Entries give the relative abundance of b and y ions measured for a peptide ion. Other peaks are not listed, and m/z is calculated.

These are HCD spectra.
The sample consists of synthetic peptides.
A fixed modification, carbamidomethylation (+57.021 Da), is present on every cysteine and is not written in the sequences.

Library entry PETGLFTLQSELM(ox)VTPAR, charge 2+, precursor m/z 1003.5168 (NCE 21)
[
<175.119, 16> [y1]
<227.103, 17> [b2]
<328.150, 18> [b3]
<343.209, 100> [y3]
<385.172, 7> [b4]
<444.257, 83> [y4]
<498.256, 37> [b5]
<543.325, 18> [y5]
<645.324, 44> [b6]
<690.360, 18> [y6]
<746.372, 21> [b7]
<803.444, 19> [y7]
<859.456, 24> [b8]
<890.469, 20> [y16++]
<932.487, 12> [y8]
<987.515, 32> [b9]
<1019.519, 48> [y9]
<1074.547, 8> [b10]
<1147.578, 43> [y10]
<1203.589, 9> [b11]
<1260.662, 24> [y11]
<1361.709, 40> [y12]
<1463.709, 9> [b13]
<1508.778, 25> [y13]
<1562.777, 15> [b14]
<1663.825, 17> [b15]
]

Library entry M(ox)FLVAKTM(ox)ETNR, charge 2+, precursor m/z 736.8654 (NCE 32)
[
<175.119, 16> [y1]
<295.111, 78> [b2]
<390.210, 7> [y3]
<408.195, 100> [b3]
<483.737, 11> [y8++]
<507.264, 11> [b4]
<519.252, 8> [y4]
<533.271, 14> [y9++]
<589.814, 22> [y10++]
<663.348, 6> [y11++]
<666.288, 6> [y5]
<767.335, 42> [y6]
<895.430, 28> [y7]
<966.467, 83> [y8]
<1065.536, 47> [y9]
<1178.620, 22> [y10]
<1325.688, 4> [y11]
]

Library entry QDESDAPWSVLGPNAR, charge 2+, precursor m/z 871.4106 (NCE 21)
[
<175.119, 5> [y1]
<244.093, 7> [b2]
<246.156, 2> [y2]
<373.135, 8> [b3]
<457.252, 26> [y4]
<460.167, 4> [b4]
<514.273, 88> [y5]
<548.799, 10> [y10++]
<575.194, 14> [b5]
<584.317, 5> [y11++]
<627.357, 57> [y6]
<646.231, 45> [b6]
<726.426, 16> [y7]
<743.284, 2> [b7]
<749.868, 4> [y14++]
<807.381, 1> [y15++]
<813.458, 24> [y8]
<929.364, 7> [b8]
<999.537, 5> [y9]
<1016.396, 5> [b9]
<1096.590, 100> [y10]
<1115.464, 14> [b10]
<1167.627, 16> [y11]
<1228.548, 25> [b11]
<1282.654, 6> [y12]
<1285.570, 8> [b12]
<1369.686, 7> [y13]
<1498.729, 2> [y14]
]

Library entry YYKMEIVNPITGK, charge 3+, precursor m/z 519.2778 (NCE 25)
[
<147.113, 12> [y1]
<204.134, 5> [y2]
<228.118, 2> [b3++]
<258.163, 29> [y5++]
<305.182, 22> [y3]
<315.184, 17> [y6++]
<327.134, 5> [b2]
<358.160, 4> [b5++]
<364.719, 4> [y7++]
<414.702, 11> [b6++]
<418.266, 8> [y4]
<455.229, 4> [b3]
<464.236, 10> [b7++]
<515.319, 100> [y5]
<521.257, 6> [b8++]
<586.269, 3> [b4]
<615.350, 15> [y11++]
<629.362, 79> [y6]
<696.881, 11> [y12++]
<715.312, 25> [b5]
<728.430, 22> [y7]
<828.396, 63> [b6]
<927.464, 17> [b7]
<1041.507, 6> [b8]
]

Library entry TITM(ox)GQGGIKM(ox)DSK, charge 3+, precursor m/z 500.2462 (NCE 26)
[
<147.113, 1> [y1]
<215.139, 15> [b2]
<234.145, 14> [y2]
<316.187, 1> [b3]
<349.172, 1> [y3]
<426.218, 1> [y8++]
<490.247, 1> [y9++]
<496.207, 1> [y4]
<518.758, 8> [y10++]
<592.276, 11> [y11++]
<624.302, 4> [y5]
<633.297, 1> [b12++]
<642.800, 100> [y12++]
<699.342, 2> [y13++]
<737.386, 1> [y6]
<794.408, 1> [y7]
<851.429, 2> [y8]
<1036.509, 4> [y10]
]

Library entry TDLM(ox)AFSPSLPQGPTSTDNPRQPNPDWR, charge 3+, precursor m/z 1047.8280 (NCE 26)
[
<175.119, 5> [y1]
<217.082, 9> [b2]
<330.166, 32> [b3]
<361.198, 100> [y2]
<477.201, 43> [b4]
<548.238, 45> [b5]
<573.278, 3> [y4]
<583.297, 6> [y9++]
<640.318, 8> [y10++]
<695.307, 27> [b6]
<697.832, 1> [y11++]
<748.355, 2> [y12++]
<782.339, 24> [b7]
<791.871, 2> [y13++]
<842.395, 1> [y14++]
<879.392, 1> [b8]
<890.922, 4> [y15++]
<912.432, 2> [y7]
<919.432, 16> [y16++]
<966.424, 3> [b9]
<983.462, 1> [y17++]
<1031.988, 89> [y18++]
<1079.508, 7> [b10]
<1088.530, 6> [y19++]
<1132.046, 6> [y20++]
<1180.573, 97> [y21++]
<1224.089, 64> [y22++]
<1279.629, 11> [y10]
<1297.623, 25> [y23++]
<1333.141, 16> [y24++]
<1333.629, 56> [b25++]
]